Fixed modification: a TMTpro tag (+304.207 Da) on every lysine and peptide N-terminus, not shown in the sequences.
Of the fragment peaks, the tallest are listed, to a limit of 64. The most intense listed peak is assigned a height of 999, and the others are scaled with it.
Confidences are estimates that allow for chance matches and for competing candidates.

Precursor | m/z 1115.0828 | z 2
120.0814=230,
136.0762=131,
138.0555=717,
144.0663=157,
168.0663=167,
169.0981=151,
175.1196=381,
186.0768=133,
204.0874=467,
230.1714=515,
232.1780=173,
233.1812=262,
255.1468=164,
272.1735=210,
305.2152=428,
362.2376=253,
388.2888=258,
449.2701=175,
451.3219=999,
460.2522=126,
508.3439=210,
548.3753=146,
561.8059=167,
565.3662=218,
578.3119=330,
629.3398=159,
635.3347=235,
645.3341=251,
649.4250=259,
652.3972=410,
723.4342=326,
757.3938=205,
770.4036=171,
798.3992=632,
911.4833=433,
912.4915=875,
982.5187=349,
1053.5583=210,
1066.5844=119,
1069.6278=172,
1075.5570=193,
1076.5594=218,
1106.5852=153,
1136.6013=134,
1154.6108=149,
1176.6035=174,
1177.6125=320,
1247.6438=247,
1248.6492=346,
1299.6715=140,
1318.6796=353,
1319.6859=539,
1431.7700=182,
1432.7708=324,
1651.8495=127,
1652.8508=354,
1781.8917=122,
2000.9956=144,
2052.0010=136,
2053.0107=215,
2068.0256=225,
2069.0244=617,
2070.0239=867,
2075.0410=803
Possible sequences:
  GSEGYLAATYPAVGQTSPR | 0.99
Modified residues: only the fixed ones
Explained intensity: 42%
Protein's organism: Mus musculus
Neutral mass: 2228.151 Da
Order not fixed by the main ion series: P11-V13, G14-Q15, T16-S17
Ion assignments:
y9	912.4915
b5	798.3992
y13 iso1	1319.6859
b6	911.4833
intact tag	305.2152
y1	175.1196
y13	1318.6796
b7	982.5187
y12 iso1	1248.6492
b3	578.3119
b1	362.2376
y6	645.3341
y12	1247.6438
b4	635.3347
y10 iso1	1076.5594
b8	1053.5583
y2	272.1735
y10	1075.5570
y14	1431.7700
b2	449.2701
y11	1176.6035
a5	770.4036
y2-NH3	255.1468
b9	1154.6108
b9-H2O	1136.6013
immonium Y	136.0762
y16	1651.8495
y4	460.2522

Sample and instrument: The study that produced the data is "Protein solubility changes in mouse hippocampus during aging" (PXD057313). Material from Mus musculus was analysed. Experimental condition: run type: fraction series; material: hippocampus; fraction: 40. The proteins were cleaved with trypsin. The instrument in this experiment was Orbitrap Exploris 480; ions were fragmented by HCD.